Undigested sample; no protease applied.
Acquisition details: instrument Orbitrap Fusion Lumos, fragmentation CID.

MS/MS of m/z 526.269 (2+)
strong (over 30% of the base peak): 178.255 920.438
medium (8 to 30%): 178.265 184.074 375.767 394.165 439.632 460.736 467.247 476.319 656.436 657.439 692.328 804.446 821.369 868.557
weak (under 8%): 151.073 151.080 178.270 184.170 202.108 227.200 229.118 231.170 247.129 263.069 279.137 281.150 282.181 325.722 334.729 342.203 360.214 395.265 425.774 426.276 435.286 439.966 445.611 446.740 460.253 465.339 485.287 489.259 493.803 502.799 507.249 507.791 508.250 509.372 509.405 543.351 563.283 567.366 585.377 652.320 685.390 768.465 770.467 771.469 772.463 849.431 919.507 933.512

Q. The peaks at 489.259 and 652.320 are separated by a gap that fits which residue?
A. The two peaks differ by 163.061; this matches tyrosine (Y), residue mass 163.063.

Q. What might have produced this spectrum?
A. ALSQYEEVL
Assignment confidence: 99%
Alternatives: none found

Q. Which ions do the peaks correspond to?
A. y2 231.170, y3-18 342.203, y3 360.214, y4 489.259, b5 563.283, y5 652.320, b6 692.328, b7 821.369, b8 920.438
Looks chimeric with: KLSTIIDM[Oxidation]L/2 at m/z 525.30, with y2 279.137, y3 394.165, y4 507.249, b5 543.351, b6 656.436